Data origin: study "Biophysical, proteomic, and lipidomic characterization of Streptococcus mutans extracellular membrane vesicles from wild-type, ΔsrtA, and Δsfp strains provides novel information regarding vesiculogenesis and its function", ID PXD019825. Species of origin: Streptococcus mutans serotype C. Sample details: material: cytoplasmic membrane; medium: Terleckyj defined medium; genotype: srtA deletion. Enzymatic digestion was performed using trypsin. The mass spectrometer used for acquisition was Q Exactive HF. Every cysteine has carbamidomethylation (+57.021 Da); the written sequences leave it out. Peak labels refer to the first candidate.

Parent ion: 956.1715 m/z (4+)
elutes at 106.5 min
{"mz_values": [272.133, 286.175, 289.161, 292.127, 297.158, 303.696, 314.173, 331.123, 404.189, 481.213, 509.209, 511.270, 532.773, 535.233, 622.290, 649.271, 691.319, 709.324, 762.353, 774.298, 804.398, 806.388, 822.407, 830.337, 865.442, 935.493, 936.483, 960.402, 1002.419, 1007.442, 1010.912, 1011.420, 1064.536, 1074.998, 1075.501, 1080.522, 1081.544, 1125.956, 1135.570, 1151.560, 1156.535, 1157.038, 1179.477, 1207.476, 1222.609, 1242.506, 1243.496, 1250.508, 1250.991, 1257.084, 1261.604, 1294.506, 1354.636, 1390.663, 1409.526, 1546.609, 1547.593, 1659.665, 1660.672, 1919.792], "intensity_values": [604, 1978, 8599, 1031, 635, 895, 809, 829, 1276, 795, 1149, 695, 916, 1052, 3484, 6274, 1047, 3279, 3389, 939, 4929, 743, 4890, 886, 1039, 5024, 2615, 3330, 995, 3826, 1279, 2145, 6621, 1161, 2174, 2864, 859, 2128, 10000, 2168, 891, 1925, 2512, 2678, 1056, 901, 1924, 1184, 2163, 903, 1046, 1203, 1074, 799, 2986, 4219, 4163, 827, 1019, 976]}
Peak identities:
- b11, 1135.57
- y2, 289.16
- b10, 1064.54
- y5, 649.27
- b9, 935.49
- b8-H2O, 804.40
- b8, 822.41
- y13, 1546.61
- y8, 1007.44
- b6, 622.29
- y6, 762.35
- y16++, 960.40
- b7, 709.32
- y12, 1409.53
- y20++, 1207.48
- y10, 1179.48
- y21++, 1250.99
- y17++ isotope, 1011.42
- y19++, 1125.96
- y17++, 1010.91
- y3, 404.19
- y11, 1294.51
- b5, 509.21
- y4, 535.23
- b7-H2O, 691.32
- y14 isotope, 1660.67
- y17-NH3++, 1002.42
- y16, 1919.79
- b10++, 532.77
- y21-NH3++, 1242.51
- y14++, 830.34
- y14, 1659.67
- b13-H2O, 1390.66
- a5, 481.21
- y2-NH3, 272.13
Proposed peptides: {"AANDHLSILEAWSYDDTPYLHDDGDNMINMDNR": 0.90}
PTMs: none | Elemental formula: C162H237N45O59S2 | Mass error: +5.2 ppm | Matched intensity: 73% | Cleavages seen: 23 of 32 | Protein's organism: Streptococcus mutans